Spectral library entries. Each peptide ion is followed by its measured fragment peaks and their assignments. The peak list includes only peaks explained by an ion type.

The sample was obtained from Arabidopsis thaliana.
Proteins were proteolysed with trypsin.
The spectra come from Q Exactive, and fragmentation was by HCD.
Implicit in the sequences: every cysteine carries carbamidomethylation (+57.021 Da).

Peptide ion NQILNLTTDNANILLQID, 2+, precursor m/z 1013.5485
> 134.045;34.0% = y(1)
> 197.129;24.3% = internal LT-H2O
> 199.181;29.1% = internal IL-CO
> 200.139;5.2% = internal LN-CO
> 214.155;16.9% = internal QI-CO
> 215.138;4.1% = internal LT
> 226.082;21.5% = b(2)-NH3
> 227.176;27.0% = internal IL
> 228.134;18.6% = internal LN
> 242.150;49.0% = internal QI
> 243.109;100.0% = b(2)
> 247.130;13.1% = y(2)
> 300.131;7.6% = internal NAN
> 339.168;7.6% = b(3)-NH3
> 341.218;20.2% = internal ILN
> 355.234;31.2% = internal QIL
> 356.193;78.2% = b(3)
> 357.177;33.0% = y(3)-H2O
> 358.162;6.8% = y(3)-NH3
> 375.186;9.4% = y(3)
> 469.278;20.5% = b(4)
> 566.295;6.6% = b(5)-NH3
> 583.320;17.6% = b(5)
> 679.380;15.7% = b(6)-NH3
> 696.402;34.5% = b(6)
> 780.433;6.6% = b(7)-NH3
> 797.451;8.1% = b(7)
> 1198.598;7.0% = b(11)
> 1312.661;15.8% = b(12)
> 1425.733;7.6% = b(13)
Confidence: 99%

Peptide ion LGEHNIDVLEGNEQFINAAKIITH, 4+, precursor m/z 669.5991
> 120.081;34.7% = immonium F
> 156.078;78.2% = y(1)
> 172.071;8.8% = internal GN
> 200.140;6.8% = internal AK
> 215.139;7.9% = internal IT
> 239.114;11.9% = y(2)-H2O
> 243.133;10.0% = internal LE
> 244.094;8.7% = internal NE
> 257.125;41.9% = y(2)
> 283.103;10.1% = internal EGN-H2O
> 301.114;7.6% = internal EGN
> 370.208;27.6% = y(3)
> 390.191;9.3% = b(7)^2+
> 551.260;12.5% = b(5)
> 564.338;8.6% = y(10)^2+
> 611.387;13.5% = y(5)
> 664.341;7.9% = b(6)
> 682.423;13.0% = y(6)
> 762.348;7.8% = b(7)-NH3
> 779.369;74.4% = b(7)
> 833.936;12.8% = y(15)-H2O^2+
> 842.939;8.6% = y(15)^2+
> 867.508;22.1% = y(8)
> 878.436;100.0% = b(8)
> 991.538;12.2% = b(9)
> 1127.661;14.4% = y(10)
Confidence: 99%